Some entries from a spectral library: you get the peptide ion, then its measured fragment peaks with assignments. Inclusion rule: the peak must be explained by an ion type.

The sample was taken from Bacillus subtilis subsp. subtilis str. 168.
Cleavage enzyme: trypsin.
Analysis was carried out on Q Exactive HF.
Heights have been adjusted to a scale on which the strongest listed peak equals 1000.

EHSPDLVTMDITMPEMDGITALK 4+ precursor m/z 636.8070
1. (104.0532, 639) (imm M)
2. (110.0715, 155) (imm H)
3. (129.1023, 185) (y_1-H2O+)
4. (130.0863, 118) (y_1-NH3+)
5. (147.1128, 302) (y_1+)
6. (197.1285, 148) (int IT-H2O)
7. (199.1077, 229) (int PE-CO)
8. (201.1233, 277) (int VT)
9. (205.1005, 198) (int TM-CO)
10. (215.1392, 110) (int IT)
11. (227.1026, 412) (int PE)
12. (229.1183, 123) (int DL)
13. (233.0952, 170) (int TM)
14. (247.0746, 159) (int MD)
15. (260.1969, 112) (y_2+)
16. (267.1087, 255) (b_2+)
17. (312.1551, 226) (int DIT-H2O)
18. (326.1704, 95) (int PDL)
19. (330.1656, 189) (int DIT)
20. (331.2334, 99) (y_3+)
21. (336.1301, 116) (b_3-H2O+)
22. (348.1221, 403) (int TMD)
23. (354.1405, 227) (b_3+)
24. (358.1425, 85) (int MPE)
25. (389.6902, 119) (b_7++)
26. (431.2089, 119) (b_8-H2O++)
27. (432.2816, 227) (y_4+)
28. (440.2138, 195) (b_8++)
29. (461.2064, 131) (int TMDI)
30. (473.1697, 115) (int PEMD)
31. (528.7731, 104) (y_10-H2O++)
32. (537.7787, 1000) (y_10++)
33. (548.2098, 113) (b_5-H2O+)
34. (563.2463, 96) (b_10++)
35. (566.2207, 133) (b_5+)
36. (602.3877, 252) (y_6+)
37. (670.3137, 127) (b_12++)
38. (679.3049, 596) (b_6+)
39. (717.4140, 430) (y_7+)
40. (760.3622, 127) (b_7-H2O+)
41. (778.3732, 400) (b_7+)
42. (848.4553, 312) (y_8+)
43. (861.4105, 107) (b_8-H2O+)
44. (879.4204, 99) (b_8+)
45. (977.4973, 110) (y_9+)
46. (1074.5504, 739) (y_10+)
47. (1125.4873, 132) (b_10+)
48. (1306.6387, 109) (y_12+)
Chance of being right: 0.99

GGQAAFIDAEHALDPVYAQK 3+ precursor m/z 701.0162
1. (101.0714, 650) (imm Q)
2. (110.0716, 109) (imm H)
3. (115.0505, 409) (b_2+)
4. (120.0810, 447) (imm F)
5. (129.1023, 442) (y_1-H2O+)
6. (130.0863, 196) (y_1-NH3+)
7. (136.0757, 235) (imm Y)
8. (138.0914, 141) (y_2++)
9. (147.1128, 268) (y_1+)
10. (169.1334, 98) (int PV-CO)
11. (186.0874, 161) (int GQ)
12. (197.1284, 92) (int PV)
13. (200.1029, 168) (int QA)
14. (215.1136, 132) (a_3+)
15. (243.1087, 1000) (b_3+)
16. (258.1448, 129) (y_2-NH3+)
17. (275.1708, 131) (y_2+)
18. (314.1458, 374) (b_4+)
19. (346.2076, 128) (y_3+)
20. (368.1560, 222) (b_5-NH3+)
21. (385.1825, 236) (b_5+)
22. (509.2720, 137) (y_4+)
23. (705.3911, 237) (y_6+)
24. (785.4003, 123) (y_14++)
25. (858.9322, 112) (y_15++)
26. (859.4359, 167) (y_15++ M+1)
27. (894.4513, 174) (y_16++)
28. (929.9695, 120) (y_17++)
29. (1141.5994, 86) (y_10+)
Chance of being right: 0.99

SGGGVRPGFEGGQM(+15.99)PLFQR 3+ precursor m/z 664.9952
1. (101.0713, 52) (imm Q)
2. (115.0504, 43) (int GG)
3. (117.0660, 97) (a_2+)
4. (120.0810, 60) (imm F)
5. (145.0607, 153) (b_2+)
6. (175.1189, 164) (y_1+)
7. (183.1492, 65) (int PL-CO)
8. (186.0874, 49) (int GQ)
9. (202.0822, 42) (b_3+)
10. (211.1440, 42) (int PL)
11. (243.1084, 58) (int GGQ)
12. (259.1035, 77) (b_4+)
13. (276.1011, 20) (int QM(+15.99))
14. (303.1772, 156) (y_2+)
15. (330.1769, 64) (a_5+)
16. (330.6948, 159) (y_5++)
17. (358.1711, 64) (b_5+)
18. (390.1433, 30) (int GGQM(+15.99))
19. (404.2124, 103) (y_6++)
20. (431.1920, 26) (int PGFE)
21. (450.2456, 226) (y_3+)
22. (472.7322, 33) (b_10++)
23. (501.2430, 30) (b_11++)
24. (514.2729, 210) (b_6+)
25. (525.2627, 21) (y_9++)
26. (529.7551, 23) (b_12++)
27. (563.3301, 51) (y_4+)
28. (593.7838, 94) (b_13++)
29. (643.3560, 31) (y_5-NH3+)
30. (643.6614, 56) (p-CH4SO+++)
31. (658.2949, 32) (b_14-H2O++)
32. (659.3207, 20) (p-NH3+++)
33. (660.3826, 1000) (y_5+)
34. (667.3011, 221) (b_14++)
35. (668.3459, 22) (b_8+)
36. (740.3558, 38) (y_13++)
37. (743.4180, 62) (y_6-CH4SO+)
38. (772.3696, 21) (b_16++)
39. (787.4193, 20) (a_9+)
40. (807.4180, 194) (y_6+)
41. (815.4147, 81) (b_9+)
42. (916.4642, 43) (a_10+)
43. (924.9625, 44) (y_17++)
44. (935.4753, 21) (y_7+)
45. (944.4586, 144) (b_10+)
46. (1001.4791, 65) (b_11+)
47. (1030.5050, 21) (a_12+)
48. (1049.5192, 37) (y_9+)
49. (1058.5017, 114) (b_12+)
50. (1158.5653, 25) (a_13+)
51. (1186.5603, 96) (b_13+)
52. (1333.5966, 45) (b_14+)
Chance of being right: 0.99